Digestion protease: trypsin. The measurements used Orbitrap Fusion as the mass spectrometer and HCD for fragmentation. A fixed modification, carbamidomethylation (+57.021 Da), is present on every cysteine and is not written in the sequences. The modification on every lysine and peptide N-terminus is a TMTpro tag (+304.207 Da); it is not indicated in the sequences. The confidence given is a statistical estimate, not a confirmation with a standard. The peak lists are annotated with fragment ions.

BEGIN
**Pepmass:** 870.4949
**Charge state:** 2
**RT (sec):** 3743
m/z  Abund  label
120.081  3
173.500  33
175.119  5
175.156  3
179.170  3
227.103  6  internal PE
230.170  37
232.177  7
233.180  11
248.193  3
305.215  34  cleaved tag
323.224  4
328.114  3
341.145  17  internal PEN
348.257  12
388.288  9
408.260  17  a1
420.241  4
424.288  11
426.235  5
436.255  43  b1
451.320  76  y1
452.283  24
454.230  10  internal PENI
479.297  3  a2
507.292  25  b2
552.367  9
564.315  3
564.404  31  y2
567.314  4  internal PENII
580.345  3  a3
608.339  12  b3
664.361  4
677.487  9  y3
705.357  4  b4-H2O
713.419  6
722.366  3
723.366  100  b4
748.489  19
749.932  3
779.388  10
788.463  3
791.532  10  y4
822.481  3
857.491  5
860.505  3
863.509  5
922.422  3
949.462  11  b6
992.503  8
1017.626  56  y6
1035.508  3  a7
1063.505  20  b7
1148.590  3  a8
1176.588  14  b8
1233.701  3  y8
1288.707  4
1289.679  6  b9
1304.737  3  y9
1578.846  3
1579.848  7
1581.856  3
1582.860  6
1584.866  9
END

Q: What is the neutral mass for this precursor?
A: Applying (m/z − 1.00728) × 2 yields 1738.975 Da.

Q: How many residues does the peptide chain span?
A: 10 residues long.

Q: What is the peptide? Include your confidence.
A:
1. MATDPENIIK (confidence 99%)

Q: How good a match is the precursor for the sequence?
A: The m/z calculates to 870.4965, so the error is -1.8 ppm.

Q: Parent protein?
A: Synaptophysin (Syp, P07825), residues 164 to 173.

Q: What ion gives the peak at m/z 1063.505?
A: The ion b7 gives the peak at m/z 1063.505; it corresponds to the first 7 residues (MATDPEN), charge 1+.

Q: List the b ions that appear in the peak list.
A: b1, b2, b3, b4, b6, b7, b8 and b9.